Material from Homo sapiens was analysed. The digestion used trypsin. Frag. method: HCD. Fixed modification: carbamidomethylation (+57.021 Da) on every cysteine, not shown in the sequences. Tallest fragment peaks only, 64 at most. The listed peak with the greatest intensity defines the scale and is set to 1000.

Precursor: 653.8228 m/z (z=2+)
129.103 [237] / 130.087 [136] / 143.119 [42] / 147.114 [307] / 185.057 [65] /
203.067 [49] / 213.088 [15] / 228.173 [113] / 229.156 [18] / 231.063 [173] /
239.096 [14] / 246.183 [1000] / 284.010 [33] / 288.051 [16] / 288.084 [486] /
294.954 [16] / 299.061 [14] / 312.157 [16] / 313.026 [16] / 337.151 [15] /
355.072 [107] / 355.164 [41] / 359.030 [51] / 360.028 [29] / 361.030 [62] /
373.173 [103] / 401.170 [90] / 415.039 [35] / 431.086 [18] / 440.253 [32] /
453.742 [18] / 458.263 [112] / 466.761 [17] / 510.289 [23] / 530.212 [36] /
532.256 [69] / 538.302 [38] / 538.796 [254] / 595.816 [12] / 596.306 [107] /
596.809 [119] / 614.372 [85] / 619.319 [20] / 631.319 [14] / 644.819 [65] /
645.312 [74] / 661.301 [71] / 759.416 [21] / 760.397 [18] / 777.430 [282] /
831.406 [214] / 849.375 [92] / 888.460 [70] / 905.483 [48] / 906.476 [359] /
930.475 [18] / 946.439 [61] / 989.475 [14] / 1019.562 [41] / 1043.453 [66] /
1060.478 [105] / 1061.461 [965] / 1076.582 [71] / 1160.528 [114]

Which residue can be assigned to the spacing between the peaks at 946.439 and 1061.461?
The difference is 115.022, which corresponds to aspartate (D), residue mass 115.027.

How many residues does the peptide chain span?
11 residues long.

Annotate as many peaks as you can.
129.10 y1-H2O+; 130.09 y1-NH3+; 147.11 y1+; 203.07 a2+; 213.09 PD internal; 228.17 y2-H2O+; 229.16 y2-NH3+; 231.06 b2+; 246.18 y2+; 288.08 b3+; 312.16 PDV internal; 373.17 a4+; 401.17 b4+; 440.25 y4-H2O+; 453.74 y7++; 458.26 y4+; 510.29 y8++; 530.21 b5+; 532.26 YRPD internal; 538.80 y9++; 596.31 y10++; 596.81 y10++ isotope; 614.37 y5+; 644.82 prec-H2O++; 645.31 prec-NH3++; 759.42 y6-H2O+; 760.40 y6-NH3+; 777.43 y6+; 849.38 b7+; 888.46 y7-H2O+; 906.48 y7+; 946.44 b8+; 1019.56 y8+; 1043.45 b9-H2O+; 1061.46 b9+; 1076.58 y9+; 1160.53 b10+

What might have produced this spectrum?
1. DDGLQ[+0.9840]YRPDVK	99%

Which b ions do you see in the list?
b2, b3, b4, b5, b7, b8, b9 and b10.

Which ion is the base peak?
The peak at m/z 246.183 is assigned to y2+, which represents the last 2 residues (VK), charge 1+.